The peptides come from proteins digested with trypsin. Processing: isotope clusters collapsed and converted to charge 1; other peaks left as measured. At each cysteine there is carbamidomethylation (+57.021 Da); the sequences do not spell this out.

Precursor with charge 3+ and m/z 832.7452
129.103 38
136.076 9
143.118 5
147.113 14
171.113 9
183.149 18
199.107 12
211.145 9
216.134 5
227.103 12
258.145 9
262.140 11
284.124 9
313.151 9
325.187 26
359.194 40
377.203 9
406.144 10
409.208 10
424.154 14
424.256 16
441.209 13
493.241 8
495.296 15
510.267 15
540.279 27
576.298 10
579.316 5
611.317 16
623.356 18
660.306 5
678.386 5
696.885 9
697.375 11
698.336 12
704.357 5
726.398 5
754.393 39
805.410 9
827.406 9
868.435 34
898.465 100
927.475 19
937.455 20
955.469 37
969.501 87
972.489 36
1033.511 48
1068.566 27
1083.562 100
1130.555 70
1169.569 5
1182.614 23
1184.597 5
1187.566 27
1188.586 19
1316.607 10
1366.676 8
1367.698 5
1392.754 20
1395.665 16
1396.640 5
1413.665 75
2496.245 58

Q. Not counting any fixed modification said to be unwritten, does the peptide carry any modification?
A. Yes, the following: cyclisation to pyroglutamate on the N-terminus.

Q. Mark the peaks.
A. 1083.562 [b9], 1413.665 [y13], 1130.555 [y10], 1033.511 [y9], 359.194 [y3-18], 754.393 [b6], 129.103 [y1-18], 955.469 [b8], 868.435 [b7], 1187.566 [y11], 937.455 [y17^2], 927.475 [a8], 623.356 [b5], 1395.665 [y13-18], 510.267 [b4], 147.113 [y1], 698.336 [y13-18^2], 227.103 [internal-PE], 199.107 [internal-PE-28], 1316.607 [y12], 576.298 [y5], 377.203 [y3], 258.145 [y2-18], 284.124 [internal-PEG], 805.410 [y7], 493.241 [b4-17], 1366.676 [b12], 726.398 [a6], 1396.640 [y13-17], 216.134 [internal-SK], 704.357 [y6], 1184.597 [y21-17^2], 1169.569 [y11-18]

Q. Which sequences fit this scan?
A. [Gln->pyro-Glu]-QRLELMNSKPEGPPMTQAQTEK (confidence 0.99)